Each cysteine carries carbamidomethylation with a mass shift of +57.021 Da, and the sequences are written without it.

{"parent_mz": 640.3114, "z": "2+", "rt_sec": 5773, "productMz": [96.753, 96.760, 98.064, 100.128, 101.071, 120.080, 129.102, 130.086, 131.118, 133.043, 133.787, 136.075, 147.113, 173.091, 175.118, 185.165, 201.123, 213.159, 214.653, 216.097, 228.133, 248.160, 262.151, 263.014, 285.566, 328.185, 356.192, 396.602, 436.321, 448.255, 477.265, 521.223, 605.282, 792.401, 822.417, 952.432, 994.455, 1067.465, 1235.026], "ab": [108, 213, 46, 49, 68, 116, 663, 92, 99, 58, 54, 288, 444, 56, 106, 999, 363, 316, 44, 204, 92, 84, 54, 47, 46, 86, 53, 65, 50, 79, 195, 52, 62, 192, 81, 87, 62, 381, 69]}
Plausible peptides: {"VLDCDSITQTK": "confident"}
Calculated mass: 1278.6126 Da
Error: -3.4 ppm
Matched intensity: 65%
Backbone bonds with an ion: 6 of 10
Fragment annotation: 101.071 is Q immonium, 129.102 is y1-H2O, 130.086 is y1-NH3, 133.043 is C(cam) immonium, 147.113 is y1, 185.165 is a2, 201.123 is int(SI), 213.159 is b2, 248.160 is y2, 328.185 is b3, 477.265 is y4, 792.401 is y7, 952.432 is y8, 1067.465 is y9

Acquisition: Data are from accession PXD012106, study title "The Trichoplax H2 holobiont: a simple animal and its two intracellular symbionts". Organism of origin: Trichoplax sp. H2. Sample details: material: whole animals. Protease used: trypsin. Instrument = Q Exactive; fragmentation = HCD.